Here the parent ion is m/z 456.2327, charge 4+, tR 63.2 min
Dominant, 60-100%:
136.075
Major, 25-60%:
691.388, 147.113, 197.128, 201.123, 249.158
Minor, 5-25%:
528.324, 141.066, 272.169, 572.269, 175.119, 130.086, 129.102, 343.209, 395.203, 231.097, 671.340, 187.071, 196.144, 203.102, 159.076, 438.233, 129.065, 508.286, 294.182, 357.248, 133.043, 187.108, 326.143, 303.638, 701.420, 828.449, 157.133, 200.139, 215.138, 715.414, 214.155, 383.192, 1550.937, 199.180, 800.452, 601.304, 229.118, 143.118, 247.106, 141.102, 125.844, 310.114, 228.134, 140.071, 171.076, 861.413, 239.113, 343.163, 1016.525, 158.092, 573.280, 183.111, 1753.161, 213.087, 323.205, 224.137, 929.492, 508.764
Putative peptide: ADLTEYLSTHYK[Carbamidomethyl]APR - fairly confident, 90%
Mods: carbamidomethylation on K12
Chemical formula: C81H124N22O26
Intensity explained: 36%
Bonds covered: 9 of 14
Protein: Cytochrome b-c1 complex subunit 1, mitochondrial (UQCRC1, P31930)
Location: 214-228
Measured neutral mass: 1820.902 Da
Stretches of unproven order: A1-D2, L3-L7
Ion assignments: y1 = 175.119 | y2 = 272.169 | y3 = 343.209 | y4 = 528.324 | y5 = 691.388 | y6 = 828.449 | y7 = 929.492 | y8 = 1016.525 | y8++ = 508.764 | b2 = 187.071 | y1-NH3 = 158.092 | b4-H2O = 383.192 | a2 = 159.076 | internal STH = 326.143 | imm. Y = 136.075

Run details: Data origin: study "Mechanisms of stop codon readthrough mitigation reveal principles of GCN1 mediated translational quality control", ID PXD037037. The study's record names Caenorhabditis elegans and Homo sapiens. Cleaved with trypsin. Acquisition: HCD on Q Exactive HF.